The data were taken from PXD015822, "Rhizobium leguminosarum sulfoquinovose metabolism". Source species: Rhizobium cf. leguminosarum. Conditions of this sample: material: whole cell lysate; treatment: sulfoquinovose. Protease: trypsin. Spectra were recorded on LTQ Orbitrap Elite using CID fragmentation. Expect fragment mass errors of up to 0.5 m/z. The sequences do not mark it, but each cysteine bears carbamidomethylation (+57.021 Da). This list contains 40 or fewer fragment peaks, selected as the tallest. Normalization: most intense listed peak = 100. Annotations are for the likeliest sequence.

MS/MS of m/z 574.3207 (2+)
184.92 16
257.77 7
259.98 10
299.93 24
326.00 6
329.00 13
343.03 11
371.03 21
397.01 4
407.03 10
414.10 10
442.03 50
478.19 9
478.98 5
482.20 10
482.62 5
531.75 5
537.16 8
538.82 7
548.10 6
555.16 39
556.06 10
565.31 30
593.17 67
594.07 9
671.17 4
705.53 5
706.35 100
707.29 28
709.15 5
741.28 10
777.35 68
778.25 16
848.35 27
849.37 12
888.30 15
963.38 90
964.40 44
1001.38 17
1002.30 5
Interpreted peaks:
184.92: b2
259.98: y2
299.93: b3
343.03: a4
371.03: b4
407.03: y3
414.10: a5
442.03: b5
478.19: y4
482.20: y9 2+
537.16: b6-H2O
538.82: y10 2+
555.16: b6
556.06: b6 iso1
565.31: parent-H2O 2+
593.17: y5
594.07: y5 iso1
706.35: y6
707.29: y6 iso1
741.28: b8
777.35: y7
778.25: y7 iso1
848.35: y8
849.37: y8 iso1
888.30: b9
963.38: y9
964.40: y9 iso1
1001.38: b10
1002.30: b10 iso1
Match: ALDAAIDAFLK
Confidence: 99%
Chemical formula: C53H86N12O16
Backbone bonds with an ion: 10 of 10
Precursor neutral mass: 1146.627 Da
Order taken from the database: none